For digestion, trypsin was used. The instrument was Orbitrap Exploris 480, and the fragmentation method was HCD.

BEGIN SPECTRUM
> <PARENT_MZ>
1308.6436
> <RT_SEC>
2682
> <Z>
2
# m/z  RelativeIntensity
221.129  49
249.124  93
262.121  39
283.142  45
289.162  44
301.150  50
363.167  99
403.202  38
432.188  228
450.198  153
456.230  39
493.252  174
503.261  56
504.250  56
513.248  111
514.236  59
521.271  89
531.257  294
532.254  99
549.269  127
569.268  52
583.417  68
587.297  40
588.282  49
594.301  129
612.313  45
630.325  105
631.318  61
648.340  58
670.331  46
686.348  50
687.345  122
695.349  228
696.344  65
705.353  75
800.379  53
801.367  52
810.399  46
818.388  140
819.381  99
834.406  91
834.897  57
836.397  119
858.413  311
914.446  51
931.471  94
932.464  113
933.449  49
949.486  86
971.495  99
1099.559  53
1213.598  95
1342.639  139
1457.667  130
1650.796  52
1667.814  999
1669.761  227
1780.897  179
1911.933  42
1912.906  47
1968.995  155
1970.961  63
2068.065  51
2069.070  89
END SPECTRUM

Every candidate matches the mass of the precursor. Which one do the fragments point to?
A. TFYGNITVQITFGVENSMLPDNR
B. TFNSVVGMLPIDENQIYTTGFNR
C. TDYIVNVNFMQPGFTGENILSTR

The answer is TFNSVVGMLPIDENQIYTTGFNR, option B. Number of matched b and y ions: 3 for A, 22 for B and 0 for C.

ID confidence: 99%
Fragment matches:
| m/z | ion |
|---|---|
| 221.13 | a2 |
| 249.12 | b2 |
| 262.12 | int. FN |
| 283.14 | int. NSV-H2O |
| 289.16 | y2 |
| 301.15 | int. NSV |
| 363.17 | b3 |
| 432.19 | b4-H2O |
| 450.20 | b4 |
| 493.25 | y4 |
| 521.27 | a5 |
| 531.26 | b5-H2O |
| 549.27 | b5 |
| 594.30 | y5 |
| 630.33 | b6-H2O |
| 648.34 | b6 |
| 687.35 | b7-H2O |
| 695.35 | y6 |
| 705.35 | b7 |
| 818.39 | b8-H2O |
| 819.38 | b8-NH3 |
| 834.41 | y14++ |
| 836.40 | b8 |
| 858.41 | y7 |
| 931.47 | b9-H2O |
| 932.46 | b9-NH3 |
| 949.49 | b9 |
| 971.50 | y8 |
| 1099.56 | y9 |
| 1213.60 | y10 |
| 1342.64 | y11 |
| 1457.67 | y12 |
| 1650.80 | y14-NH3 |
| 1667.81 | y14 |
| 1780.90 | y15 |
| 1911.93 | y16 |